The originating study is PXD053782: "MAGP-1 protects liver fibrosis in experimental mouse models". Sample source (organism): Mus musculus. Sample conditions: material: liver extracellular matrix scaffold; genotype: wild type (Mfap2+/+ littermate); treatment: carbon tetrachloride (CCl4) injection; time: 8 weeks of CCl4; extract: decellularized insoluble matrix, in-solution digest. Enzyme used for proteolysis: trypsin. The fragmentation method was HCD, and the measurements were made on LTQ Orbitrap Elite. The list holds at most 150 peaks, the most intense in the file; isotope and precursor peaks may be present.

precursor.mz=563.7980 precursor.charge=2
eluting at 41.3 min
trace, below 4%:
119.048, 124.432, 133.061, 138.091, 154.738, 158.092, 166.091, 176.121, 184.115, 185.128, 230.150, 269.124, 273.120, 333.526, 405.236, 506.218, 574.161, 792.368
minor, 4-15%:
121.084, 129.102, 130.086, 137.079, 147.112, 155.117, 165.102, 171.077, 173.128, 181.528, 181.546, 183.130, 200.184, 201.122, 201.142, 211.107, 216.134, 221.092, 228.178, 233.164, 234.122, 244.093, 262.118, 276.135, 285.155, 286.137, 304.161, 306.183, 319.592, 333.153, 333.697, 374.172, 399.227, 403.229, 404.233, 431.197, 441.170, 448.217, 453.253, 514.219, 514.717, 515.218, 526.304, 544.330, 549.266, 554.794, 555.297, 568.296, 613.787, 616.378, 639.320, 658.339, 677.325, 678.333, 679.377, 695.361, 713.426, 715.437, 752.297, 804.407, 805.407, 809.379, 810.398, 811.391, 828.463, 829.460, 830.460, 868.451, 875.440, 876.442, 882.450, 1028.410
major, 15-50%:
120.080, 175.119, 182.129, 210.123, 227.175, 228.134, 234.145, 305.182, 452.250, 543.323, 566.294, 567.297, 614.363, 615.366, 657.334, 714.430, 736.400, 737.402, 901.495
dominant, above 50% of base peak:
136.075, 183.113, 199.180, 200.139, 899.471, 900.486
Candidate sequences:
1) QVYGLNFASK (99%)
Theoretical neutral mass: 1125.5819 Da
Share of listed intensity explained: 48%
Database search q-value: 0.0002
Protein: Ena/VASP-like protein (Evl, P70429)
Protein's organism: Mus musculus
Neutral mass: 1125.581 Da
Ions assigned:
- y1, 147.112
- y2, 234.145
- y3, 305.182
- y4, 452.250
- y5, 566.294
- y6, 679.377
- y7, 736.400
- y8, 899.471
- b2, 228.134
- b4, 448.217
- y1-H2O, 129.102
- y1-NH3, 130.086
- y2-H2O, 216.134
- y5-NH3, 549.266
- b2-H2O, 210.123
- b2-NH3, 211.107
- b3-NH3, 374.172
- b4-NH3, 431.197
- b6-H2O, 657.334
- b7-H2O, 804.407
- b8-H2O, 875.440
- a2, 200.139
- precursor-H2O^2+, 554.794
- internal YG, 221.092
- internal NF-CO, 234.122
- internal NF, 262.118
- internal GLN, 285.155
- internal NFA, 333.153
- imm. F, 120.080
- imm. Y, 136.075
- imm. F isotope, 121.084
- imm. Y isotope, 137.079
- a2 isotope, 201.142
- y3 isotope, 306.183
- y4 isotope, 453.253
- precursor-H2O^2+ isotope, 555.297
- y5 isotope, 567.297
- y5 2nd isotope, 568.296
- b6-H2O isotope, 658.339
- y7 isotope, 737.402
- b8-H2O isotope, 876.442
Looks chimeric with: LIADVAPSAIR, 2+, precursor 563.33. Ions: y1 175.119, b2 227.175, y5 543.323, y6 614.363, y7 713.426, y8 828.463